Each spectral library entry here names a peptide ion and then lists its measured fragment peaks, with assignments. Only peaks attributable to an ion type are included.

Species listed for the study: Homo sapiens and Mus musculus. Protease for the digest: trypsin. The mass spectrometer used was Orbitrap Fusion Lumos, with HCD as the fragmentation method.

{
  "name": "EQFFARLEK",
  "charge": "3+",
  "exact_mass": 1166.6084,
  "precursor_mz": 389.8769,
  "mz_values": [147.113, 228.146, 240.098, 258.145, 273.174, 308.693, 375.214, 377.182, 382.227, 387.166, 455.761, 470.272, 511.278, 545.341, 598.367, 599.352, 616.377, 763.445, 875.439],
  "intensity_values": [37.0, 7.6, 50.4, 9.7, 7.9, 79.5, 10.5, 7.8, 95.7, 8.2, 56.2, 30.6, 34.3, 14.8, 16.6, 13.7, 100.0, 66.4, 18.8],
  "assignment": ["y1", "internal AR", "b2-H2O", "y2-H2O", "y4²⁺", "y5²⁺", "internal FAR", "a3", "y6²⁺", "b3-H2O", "y7²⁺", "internal ARLE", "y8-NH3²⁺", "y4", "y5-H2O", "y5-NH3", "y5", "y6", "b7-NH3"]
}
How sure: 0.99

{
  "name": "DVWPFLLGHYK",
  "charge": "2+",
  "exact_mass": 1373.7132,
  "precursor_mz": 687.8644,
  "mz_values": [147.113, 159.092, 187.108, 215.103, 217.134, 245.129, 310.177, 358.213, 401.183, 447.236, 487.777, 498.236, 504.258, 572.304, 580.817, 617.341, 665.378, 730.425, 877.492, 974.546, 1160.625],
  "intensity_values": [3.2, 76.5, 13.0, 5.8, 3.5, 3.5, 3.1, 2.9, 4.4, 3.5, 22.1, 1.9, 8.5, 13.6, 15.3, 8.7, 8.0, 11.1, 12.1, 100.0, 9.5],
  "assignment": ["y1", "immonium W", "a2", "b2", "internal PF-CO", "internal PF", "y2", "internal PFL", "b3", "y3", "y8²⁺", "b4", "y4", "y9-NH3²⁺", "y9²⁺", "y5", "internal PFLLGH", "y6", "y7", "y8", "y9"]
}
How sure: 0.99

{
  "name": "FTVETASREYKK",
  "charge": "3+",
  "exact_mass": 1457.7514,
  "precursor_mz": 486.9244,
  "mz_values": [147.112, 173.128, 201.123, 221.128, 229.118, 231.097, 231.112, 249.123, 491.769, 547.286, 556.290, 605.825, 656.348, 881.484, 982.531, 1111.571],
  "intensity_values": [38.0, 19.7, 24.0, 56.2, 13.9, 11.5, 15.9, 22.2, 18.4, 10.6, 44.3, 100.0, 61.7, 10.6, 22.4, 18.2],
  "assignment": ["y1", "internal TV-CO", "internal TV", "a2", "internal VE", "internal ET", "b2-H2O", "b2", "y8²⁺", "y9-H2O²⁺", "y9²⁺", "y10²⁺", "y11²⁺", "y7", "y8", "y9"]
}
How sure: 0.99

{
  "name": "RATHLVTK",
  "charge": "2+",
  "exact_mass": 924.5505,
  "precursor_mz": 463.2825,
  "mz_values": [147.113, 230.150, 233.630, 248.161, 290.172, 339.707, 347.229, 381.225, 390.230, 454.278, 466.253, 551.342, 579.337, 650.411, 678.406, 761.444, 779.452],
  "intensity_values": [45.3, 22.6, 12.4, 100.0, 62.2, 29.9, 16.4, 15.9, 8.9, 10.6, 79.0, 21.2, 49.5, 55.0, 87.3, 12.6, 22.7],
  "assignment": ["y1", "y2-H2O", "b4²⁺", "y2", "b5²⁺", "b6²⁺", "y3", "b7-H2O²⁺", "b7²⁺", "p-H2O²⁺", "b4", "a5", "b5", "a6", "b6", "b7-H2O", "b7"]
}
How sure: 0.85